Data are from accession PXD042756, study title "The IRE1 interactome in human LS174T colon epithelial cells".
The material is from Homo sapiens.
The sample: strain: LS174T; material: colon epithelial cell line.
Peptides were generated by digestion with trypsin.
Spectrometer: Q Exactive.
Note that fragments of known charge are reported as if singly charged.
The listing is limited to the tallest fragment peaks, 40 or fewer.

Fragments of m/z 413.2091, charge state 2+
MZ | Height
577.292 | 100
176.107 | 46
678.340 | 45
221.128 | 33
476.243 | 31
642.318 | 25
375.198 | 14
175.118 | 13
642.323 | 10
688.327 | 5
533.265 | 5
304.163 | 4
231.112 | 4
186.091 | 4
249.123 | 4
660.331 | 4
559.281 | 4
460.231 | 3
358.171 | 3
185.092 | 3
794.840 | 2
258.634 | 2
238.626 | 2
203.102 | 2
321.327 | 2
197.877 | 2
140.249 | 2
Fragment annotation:
y1 +R: 175.12
y2 +E: 304.16
y3 +A: 375.20
y4 +T: 476.24
y4^2: 238.63
y5 +T: 577.29
y6 +T: 678.34
b2 +FT: 249.12
y3-17: 358.17
y5-18: 559.28
y6-18: 660.33
b2-18: 231.11
a2: 221.13
int. TT-18: 185.09
int. TT: 203.10
Ranking: {"FTTTAER": "very strong"}
Chemical formula: C35H56N10O13 | Calculated mass: 824.4028 Da | Precursor mass error: +1.0 ppm | Intensity explained: 71% | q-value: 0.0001 | Precursor neutral mass: 824.404 Da | Specificity: one end was not made by the enzyme | Order not fixed by the main ion series: none